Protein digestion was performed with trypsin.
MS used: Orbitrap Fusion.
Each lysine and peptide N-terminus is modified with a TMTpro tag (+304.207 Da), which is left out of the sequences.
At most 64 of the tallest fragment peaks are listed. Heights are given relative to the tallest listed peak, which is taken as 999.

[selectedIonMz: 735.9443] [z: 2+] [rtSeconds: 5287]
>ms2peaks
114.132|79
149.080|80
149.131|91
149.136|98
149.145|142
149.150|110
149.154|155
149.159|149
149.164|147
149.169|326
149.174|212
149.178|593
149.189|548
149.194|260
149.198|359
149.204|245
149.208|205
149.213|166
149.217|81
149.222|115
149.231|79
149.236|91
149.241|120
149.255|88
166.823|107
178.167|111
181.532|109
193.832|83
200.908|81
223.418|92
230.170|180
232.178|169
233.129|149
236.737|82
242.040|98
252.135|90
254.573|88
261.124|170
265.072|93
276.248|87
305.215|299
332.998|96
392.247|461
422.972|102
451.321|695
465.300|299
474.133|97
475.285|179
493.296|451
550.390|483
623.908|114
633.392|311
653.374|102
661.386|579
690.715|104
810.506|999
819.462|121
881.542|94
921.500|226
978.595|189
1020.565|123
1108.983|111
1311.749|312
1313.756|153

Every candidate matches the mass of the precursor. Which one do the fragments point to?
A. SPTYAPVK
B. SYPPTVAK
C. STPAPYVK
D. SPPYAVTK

C, sequence STPAPYVK. Tally of matched b and y ions: 6 for A, 3 for B, 10 for C and 3 for D.

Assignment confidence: 99%
Annotation: 305.215 is tag ion; 392.247 is b1; 451.321 is y1; 465.300 is a2; 475.285 is b2-H2O; 493.296 is b2; 550.390 is y2; 633.392 is a4; 661.386 is b4; 810.506 is y4; 881.542 is y5; 921.500 is b6; 978.595 is y6; 1020.565 is b7